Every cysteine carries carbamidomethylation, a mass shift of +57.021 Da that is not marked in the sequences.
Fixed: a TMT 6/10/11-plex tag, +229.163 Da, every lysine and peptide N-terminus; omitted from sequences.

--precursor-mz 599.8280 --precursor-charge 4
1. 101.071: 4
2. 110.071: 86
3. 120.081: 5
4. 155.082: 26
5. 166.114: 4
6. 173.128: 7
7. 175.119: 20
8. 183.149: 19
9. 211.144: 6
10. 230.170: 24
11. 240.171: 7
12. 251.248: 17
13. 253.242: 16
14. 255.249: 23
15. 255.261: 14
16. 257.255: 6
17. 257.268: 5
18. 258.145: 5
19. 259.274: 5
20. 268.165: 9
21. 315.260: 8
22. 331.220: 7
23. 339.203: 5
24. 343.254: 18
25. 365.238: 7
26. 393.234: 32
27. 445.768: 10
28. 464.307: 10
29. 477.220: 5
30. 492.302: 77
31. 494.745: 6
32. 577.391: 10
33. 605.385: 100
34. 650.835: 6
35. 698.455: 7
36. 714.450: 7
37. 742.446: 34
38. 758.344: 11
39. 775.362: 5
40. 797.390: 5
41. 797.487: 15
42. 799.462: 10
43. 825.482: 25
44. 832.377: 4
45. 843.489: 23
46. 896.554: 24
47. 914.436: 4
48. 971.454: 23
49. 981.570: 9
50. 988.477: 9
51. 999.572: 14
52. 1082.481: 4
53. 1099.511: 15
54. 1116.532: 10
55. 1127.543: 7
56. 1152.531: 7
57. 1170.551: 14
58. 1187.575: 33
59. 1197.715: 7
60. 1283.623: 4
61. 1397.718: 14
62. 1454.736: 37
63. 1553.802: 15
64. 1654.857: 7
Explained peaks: 175.119 is y1, 331.220 is y2, 166.114 is y2++, 775.362 is y6, 988.477 is y9, 494.745 is y9++, 1116.532 is y10, 1187.575 is y11, 650.835 is y12++, 1397.718 is y13, 1454.736 is y14, 1553.802 is y15, 1654.857 is y16, 393.234 is b1, 492.302 is b2, 605.385 is b3, 742.446 is b4, 843.489 is b5, 758.344 is y6-NH3, 914.436 is y8-NH3, 971.454 is y9-NH3, 1099.511 is y10-NH3, 1170.551 is y11-NH3, 1283.623 is y12-NH3, 825.482 is b5-H2O, 981.570 is b7-H2O, 365.238 is a1, 464.307 is a2, 577.391 is a3, 714.450 is a4, 155.082 is internal GP, 183.149 is internal PI-CO, 211.144 is internal PI, 258.145 is internal TVG, 268.165 is internal GPI, 339.203 is internal GPIA, 101.071 is imm Q, 110.071 is imm H, 230.170 is whole tag
Best match: YVIHTVGPIAQGGVGEEERR
Confidence in the match: 99%
Modifications: only the fixed ones
Molecular formula: C102[13C]4H171N30[15N]O32
Theoretical neutral mass: 2395.2811 Da
Intensity explained: 75%
Bond coverage: 14 of 19
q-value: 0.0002

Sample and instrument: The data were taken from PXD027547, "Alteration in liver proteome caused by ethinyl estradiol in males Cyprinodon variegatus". Sampled organism(s): Cyprinodon variegatus. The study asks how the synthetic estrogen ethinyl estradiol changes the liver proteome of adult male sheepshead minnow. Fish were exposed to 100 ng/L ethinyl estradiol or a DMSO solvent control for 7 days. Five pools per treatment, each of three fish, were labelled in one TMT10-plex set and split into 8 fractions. Sample details: run type: fraction series; material: liver; sex: male; TMT mix: 5 ethinyl estradiol 100 ng/L pools and 5 solvent control (DMSO) pools; time: 7 days exposure. Enzyme used for proteolysis: trypsin. The experiment used LTQ Orbitrap Elite as its mass spectrometer.